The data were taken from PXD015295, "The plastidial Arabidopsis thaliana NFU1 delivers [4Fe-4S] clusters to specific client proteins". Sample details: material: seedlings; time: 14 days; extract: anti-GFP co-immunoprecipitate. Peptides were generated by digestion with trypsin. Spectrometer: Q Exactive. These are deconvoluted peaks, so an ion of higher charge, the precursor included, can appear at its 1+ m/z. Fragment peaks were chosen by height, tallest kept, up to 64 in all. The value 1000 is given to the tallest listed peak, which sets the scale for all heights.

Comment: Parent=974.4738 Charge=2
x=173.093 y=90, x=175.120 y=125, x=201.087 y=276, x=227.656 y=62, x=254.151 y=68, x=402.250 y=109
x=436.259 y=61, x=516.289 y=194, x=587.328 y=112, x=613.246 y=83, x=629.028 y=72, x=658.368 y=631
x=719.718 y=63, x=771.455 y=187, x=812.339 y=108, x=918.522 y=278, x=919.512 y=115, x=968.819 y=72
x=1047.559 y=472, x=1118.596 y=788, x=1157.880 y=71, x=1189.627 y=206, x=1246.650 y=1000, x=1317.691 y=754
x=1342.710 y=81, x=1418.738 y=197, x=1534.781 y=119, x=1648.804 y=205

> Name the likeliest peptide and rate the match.
EAVDDTAGAAEFIAANNIR [99%]

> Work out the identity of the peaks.
mz,ion
175.120,y_1
402.250,y_3
516.289,y_4
587.328,y_5
658.368,y_6
771.455,y_7
918.522,y_8
1047.559,y_9
1118.596,y_10
1189.627,y_11
1246.650,y_12
1317.691,y_13
1418.738,y_14
1648.804,y_16
201.087,b_2
613.246,b_6-H2O
812.339,b_9-H2O
173.093,a_2

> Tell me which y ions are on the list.
y1, y3, y4, y5, y6, y7, y8, y9, y10, y11, y12, y13, y14 and y16.

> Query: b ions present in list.
b2.